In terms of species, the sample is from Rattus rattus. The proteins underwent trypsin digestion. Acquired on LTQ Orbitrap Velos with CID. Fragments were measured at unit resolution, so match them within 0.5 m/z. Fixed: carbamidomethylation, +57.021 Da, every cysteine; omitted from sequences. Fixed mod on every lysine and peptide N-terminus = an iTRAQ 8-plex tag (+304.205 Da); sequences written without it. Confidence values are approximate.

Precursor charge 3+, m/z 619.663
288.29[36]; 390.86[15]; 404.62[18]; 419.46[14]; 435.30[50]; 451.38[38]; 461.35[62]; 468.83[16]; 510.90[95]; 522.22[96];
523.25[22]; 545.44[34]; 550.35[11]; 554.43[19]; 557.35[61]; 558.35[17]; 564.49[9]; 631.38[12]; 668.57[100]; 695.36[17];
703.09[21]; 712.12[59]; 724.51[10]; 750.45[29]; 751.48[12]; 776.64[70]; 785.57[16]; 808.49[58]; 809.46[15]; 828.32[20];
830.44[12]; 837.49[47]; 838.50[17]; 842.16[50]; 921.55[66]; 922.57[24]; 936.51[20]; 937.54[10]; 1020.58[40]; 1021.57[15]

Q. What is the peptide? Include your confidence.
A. QM(ox)DIIVSEVSM(ox)IR
Confidence: near certain

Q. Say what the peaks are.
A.
b9^2 668.57
y4 522.22
b6^2 510.90
b11-H2O^2 776.64
b5 921.55
b10^2 712.12
b4 808.49
b12^2 842.16
y3 435.30
y7 837.49
b6 1020.58
y2 288.29
b7-H2O^2 545.44
y6 750.45
b5 M+1 922.57
y4 M+1 523.25
b10-H2O^2 703.09
y8 936.51
b7^2 554.43
y7 M+1 838.50
b3 695.36
y8^2 468.83
b11^2 785.57
b4 M+1 809.46
b6 M+1 1021.57
y7^2 419.46
y6 M+1 751.48
y8 M+1 937.54

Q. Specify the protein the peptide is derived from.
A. DNA-directed RNA polymerase subunit beta (Polr2b, A6JCV0, Rattus norvegicus), residues 593 to 605.